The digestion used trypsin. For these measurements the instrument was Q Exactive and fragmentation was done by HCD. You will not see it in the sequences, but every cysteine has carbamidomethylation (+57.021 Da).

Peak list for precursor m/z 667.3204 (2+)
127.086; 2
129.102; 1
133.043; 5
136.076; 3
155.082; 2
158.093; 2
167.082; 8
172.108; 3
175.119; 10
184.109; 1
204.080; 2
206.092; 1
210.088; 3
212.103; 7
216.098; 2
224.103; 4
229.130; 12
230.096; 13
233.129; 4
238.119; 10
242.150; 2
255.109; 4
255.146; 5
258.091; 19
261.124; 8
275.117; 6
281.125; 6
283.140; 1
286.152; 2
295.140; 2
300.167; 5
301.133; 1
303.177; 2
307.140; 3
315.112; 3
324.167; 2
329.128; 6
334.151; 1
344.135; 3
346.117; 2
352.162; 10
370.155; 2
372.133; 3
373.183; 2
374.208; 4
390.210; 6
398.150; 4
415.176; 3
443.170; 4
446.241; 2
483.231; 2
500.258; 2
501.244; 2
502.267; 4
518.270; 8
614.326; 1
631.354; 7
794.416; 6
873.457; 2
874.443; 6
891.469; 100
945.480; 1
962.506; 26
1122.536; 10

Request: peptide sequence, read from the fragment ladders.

Precursor m/z 667.3204, charge 2+, neutral mass 1332.626 Da.

y series, C-terminal end first, starting from the mass of water plus a proton (19.018):
y1 175.119: +156.101 = R
y2 303.177: +128.058 = Q
y3 390.210: +87.033 = S
y4 518.270: +128.060 = Q
y5 631.354: +113.084 = L/I
y6 794.416: +163.062 = Y
y7 891.469: +97.053 = P
y8 962.506: +71.037 = A
y9 1122.536: +160.030 = C(+57.02)
Last y ion to whole peptide (MH+): 211.10 = maybe N + P; order not shown

b series, read from the N-terminus, starting from a proton (1.007):
b(n) 212.103: +211.096 = maybe N + P; order not shown
b(n) 372.133: +160.030 = C(+57.02)
b(n) 443.170: +71.037 = A

Reading, N- to C-terminus: [211.096 Da]CAPYLQSQR (unresolved stretches are given as masses). L is written for L/I.

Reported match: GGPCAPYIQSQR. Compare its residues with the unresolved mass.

The gap of 211.096 is GGP, calculated 211.096.
The peptide's calculated mass is 1332.624 Da.

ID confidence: 0.99
Peaks accounted for:
891.47  y7
962.51  y8
258.09  internal PC
230.10  internal PC-CO
1122.54  y9
175.12  y1
261.12  internal PY
518.27  y4
212.10  b3
631.35  y5
390.21  y3
329.13  internal PCA
794.42  y6
874.44  y7-NH3
133.04  imm C(cam)
233.13  internal PY-CO
374.21  internal PYI
502.27  internal PYIQ
443.17  b5
415.18  a5
136.08  imm Y
372.13  b4
315.11  internal GPC
303.18  y2
446.24  y7²⁺
373.18  y3-NH3
501.24  y4-NH3
873.46  y7-H2O
155.08  internal GP
286.15  y2-NH3
216.10  internal QS
500.26  y4-H2O
127.09  internal GP-CO
158.09  y1-NH3
242.15  internal IQ
184.11  a3
614.33  y5-NH3
945.48  y8-NH3